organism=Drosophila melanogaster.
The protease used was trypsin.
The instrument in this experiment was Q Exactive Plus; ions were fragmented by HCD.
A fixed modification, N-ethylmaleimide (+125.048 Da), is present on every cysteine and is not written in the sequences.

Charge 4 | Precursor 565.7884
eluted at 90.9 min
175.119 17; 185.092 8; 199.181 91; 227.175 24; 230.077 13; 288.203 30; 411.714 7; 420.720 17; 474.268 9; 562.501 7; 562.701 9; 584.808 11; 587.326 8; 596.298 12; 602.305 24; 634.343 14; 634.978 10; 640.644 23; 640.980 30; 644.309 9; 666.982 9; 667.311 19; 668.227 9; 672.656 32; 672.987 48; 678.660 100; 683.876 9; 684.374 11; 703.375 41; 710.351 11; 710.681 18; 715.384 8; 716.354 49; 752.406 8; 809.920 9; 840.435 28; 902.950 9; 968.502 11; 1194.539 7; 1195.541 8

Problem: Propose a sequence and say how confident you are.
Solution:
1. ILNDGEDHVVTVQHTQGELR (prob. 0.99)

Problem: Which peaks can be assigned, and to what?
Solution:
175.119: y1
199.181: a2
227.175: b2
230.077: int. ND
288.203: y2
411.714: y7-H2O++
420.720: y7++
474.268: y4
584.808: y10++
596.298: b16+++
602.305: y16+++
634.343: y11++
640.644: y17+++
640.980: y17+++ isotope
678.660: y18+++
683.876: y12++
684.374: y12++ isotope
703.375: y6
716.354: y19+++
752.406: y13++
809.920: y14++
840.435: y7
902.950: y16++

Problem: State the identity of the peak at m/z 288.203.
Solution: The ion y2 gives the peak at m/z 288.203; it corresponds to the last 2 residues (LR), charge 1+.

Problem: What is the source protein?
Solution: Laminin subunit alpha (LanA, Q00174), residues 3128 to 3147 (not unique: other genes encoding it, 1).

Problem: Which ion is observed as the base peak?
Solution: For m/z 678.660, the assignment is y18+++: the last 18 residues (NDGEDHVVTVQHTQGELR), charge 3+.

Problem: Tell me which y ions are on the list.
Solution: y1, y2, y4, y6, y7, y10, y11, y12, y13, y14, y16, y17, y18 and y19.